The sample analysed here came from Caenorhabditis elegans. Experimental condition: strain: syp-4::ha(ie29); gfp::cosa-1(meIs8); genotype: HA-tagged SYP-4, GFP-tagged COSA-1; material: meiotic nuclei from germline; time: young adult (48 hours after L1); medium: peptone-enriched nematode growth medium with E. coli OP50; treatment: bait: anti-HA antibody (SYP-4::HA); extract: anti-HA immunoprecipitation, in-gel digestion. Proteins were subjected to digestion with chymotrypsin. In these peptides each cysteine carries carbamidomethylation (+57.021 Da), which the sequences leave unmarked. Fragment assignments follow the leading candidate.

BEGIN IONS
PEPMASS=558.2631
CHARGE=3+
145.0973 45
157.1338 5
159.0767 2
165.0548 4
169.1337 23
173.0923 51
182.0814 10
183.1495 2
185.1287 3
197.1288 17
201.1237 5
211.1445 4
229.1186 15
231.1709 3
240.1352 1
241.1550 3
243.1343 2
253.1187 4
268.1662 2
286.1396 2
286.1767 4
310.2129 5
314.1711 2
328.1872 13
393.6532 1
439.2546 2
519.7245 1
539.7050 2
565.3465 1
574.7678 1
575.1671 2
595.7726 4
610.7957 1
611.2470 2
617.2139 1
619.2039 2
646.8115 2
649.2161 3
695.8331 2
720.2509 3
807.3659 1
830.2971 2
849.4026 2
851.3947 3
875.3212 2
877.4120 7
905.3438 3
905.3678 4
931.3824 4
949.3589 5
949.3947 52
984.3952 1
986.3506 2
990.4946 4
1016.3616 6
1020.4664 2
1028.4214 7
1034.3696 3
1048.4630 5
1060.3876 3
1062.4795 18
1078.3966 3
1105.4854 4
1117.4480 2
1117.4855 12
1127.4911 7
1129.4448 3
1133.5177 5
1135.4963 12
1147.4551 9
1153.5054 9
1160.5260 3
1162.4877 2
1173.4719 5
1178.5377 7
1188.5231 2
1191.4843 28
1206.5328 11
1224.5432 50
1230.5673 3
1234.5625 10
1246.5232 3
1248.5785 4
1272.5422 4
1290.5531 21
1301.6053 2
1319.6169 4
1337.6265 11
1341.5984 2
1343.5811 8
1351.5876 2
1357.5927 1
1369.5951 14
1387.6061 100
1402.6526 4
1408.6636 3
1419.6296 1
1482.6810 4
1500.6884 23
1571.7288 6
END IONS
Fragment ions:
ion	m/z
a2	145.0973
internal-AL-CO	157.1338
internal-SA	159.0767
internal-PV-CO	169.1337
b2	173.0923
y1	182.0814
internal-LP-CO	183.1495
internal-AL	185.1287
internal-PV	197.1288
internal-LP	211.1445
internal-IE	243.1343
y2	253.1187
b3-H2O	268.1662
b3	286.1767
internal-LPV	310.2129
internal-PVIE	439.2546
y6	649.2161
y7	720.2509
y8-H2O	830.2971
y9	949.3589
y10-H2O	1060.3876
y10	1078.3966
y11-H2O	1173.4719
y11	1191.4843
b12	1234.5625
y12-H2O	1272.5422
y12	1290.5531
y13-H2O	1369.5951
y13	1387.6061
b14-H2O	1402.6526
y14-H2O	1482.6810
y14	1500.6884
y15	1571.7288
Call: TALPVIETQAGDVSAY with a calcium ion in place of two protons (+37.947 Da) (unlocalised)
Confidence: high, 90%
Alternative assignments: nothing close
Protein match: ATP synthase subunit alpha, mitochondrial (atp-1, Q9XXK1)
Protein positions: 350-365
Taxon: Caenorhabditis elegans
Neutral mass: 1671.767 Da